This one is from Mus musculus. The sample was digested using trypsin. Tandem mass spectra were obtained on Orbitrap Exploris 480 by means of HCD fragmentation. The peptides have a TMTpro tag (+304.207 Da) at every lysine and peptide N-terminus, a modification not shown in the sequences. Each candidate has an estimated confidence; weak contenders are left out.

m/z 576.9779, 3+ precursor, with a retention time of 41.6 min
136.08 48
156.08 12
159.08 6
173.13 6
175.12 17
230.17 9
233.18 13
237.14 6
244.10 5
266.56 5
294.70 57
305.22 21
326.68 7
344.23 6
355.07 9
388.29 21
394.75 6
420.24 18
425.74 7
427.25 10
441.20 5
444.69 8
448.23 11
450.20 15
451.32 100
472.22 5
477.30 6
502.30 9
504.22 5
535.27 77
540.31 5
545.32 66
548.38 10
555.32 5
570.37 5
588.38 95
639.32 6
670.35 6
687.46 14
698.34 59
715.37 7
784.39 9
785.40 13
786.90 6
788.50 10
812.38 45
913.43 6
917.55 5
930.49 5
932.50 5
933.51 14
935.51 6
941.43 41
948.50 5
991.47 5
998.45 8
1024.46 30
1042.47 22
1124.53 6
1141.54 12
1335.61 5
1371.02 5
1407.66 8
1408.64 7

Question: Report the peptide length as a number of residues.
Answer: Number of residues: 9.

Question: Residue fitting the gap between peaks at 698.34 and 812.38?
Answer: The match is asparagine (N): gap 114.04, residue mass 114.04.

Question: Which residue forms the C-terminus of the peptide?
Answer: Lysine, symbol K.

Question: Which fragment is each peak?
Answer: 451.32 = y1 | 588.38 = y2 | 294.70 = y2 2+ | 687.46 = y3 | 344.23 = y3 2+ | 788.50 = y4 | 394.75 = y4 2+ | 917.55 = y5 | 420.24 = b1 | 535.27 = b2 | 698.34 = b3 | 812.38 = b4 | 941.43 = b5 | 1042.47 = b6 | 1141.54 = b7 | 570.37 = y2-H2O | 1024.46 = b6-H2O | 670.35 = a3 | 784.39 = a4 | 913.43 = a5 | 237.14 = VH internal | 244.10 = NE internal | 136.08 = immonium Y | 305.22 = tag ion

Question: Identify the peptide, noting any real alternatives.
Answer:
* DDYNETVHK - 99%

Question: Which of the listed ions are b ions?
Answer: b1, b2, b3, b4, b5, b6 and b7.

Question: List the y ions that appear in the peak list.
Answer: y1, y2, y3, y4 and y5.

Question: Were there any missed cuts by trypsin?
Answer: None were missed.